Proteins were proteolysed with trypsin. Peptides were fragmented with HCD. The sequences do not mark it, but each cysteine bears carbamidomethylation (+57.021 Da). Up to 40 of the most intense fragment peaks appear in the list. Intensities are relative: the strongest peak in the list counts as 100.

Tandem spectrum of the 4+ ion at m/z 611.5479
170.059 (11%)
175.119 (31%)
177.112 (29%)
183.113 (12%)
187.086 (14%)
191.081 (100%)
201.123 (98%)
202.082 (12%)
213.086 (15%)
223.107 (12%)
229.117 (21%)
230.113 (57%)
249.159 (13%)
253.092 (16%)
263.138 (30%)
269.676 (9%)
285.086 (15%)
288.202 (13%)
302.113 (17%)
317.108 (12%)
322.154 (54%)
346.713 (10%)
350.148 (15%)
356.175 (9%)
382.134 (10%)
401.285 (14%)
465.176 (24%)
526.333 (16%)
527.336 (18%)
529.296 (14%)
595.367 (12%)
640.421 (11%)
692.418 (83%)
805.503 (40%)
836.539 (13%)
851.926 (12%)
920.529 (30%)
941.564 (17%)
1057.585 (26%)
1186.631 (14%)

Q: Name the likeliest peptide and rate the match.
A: YWDLYSNDSLEHDLPGHLLR
Conf.: 0.99

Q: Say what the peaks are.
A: 175.119 y1 | 183.113 internal SL-H2O | 201.123 internal SL | 202.082 internal SN | 229.117 internal DL | 253.092 internal HD | 269.676 y4^2 | 288.202 y2 | 302.113 internal WD | 317.108 internal SND | 322.154 a2 | 346.713 y6^2 | 350.148 b2 | 382.134 internal EHD | 401.285 y3 | 465.176 b3 | 529.296 y9^2 | 595.367 y5 | 692.418 y6 | 805.503 y7 | 851.926 y15^2 | 920.529 y8 | 1057.585 y9 | 1186.631 y10

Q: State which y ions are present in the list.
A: y1, y2, y3, y4, y5, y6, y7, y8, y9, y10 and y15.

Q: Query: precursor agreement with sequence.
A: Since the calculated m/z is 611.5474, the error works out to +0.8 ppm.

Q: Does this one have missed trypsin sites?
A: Count: 0.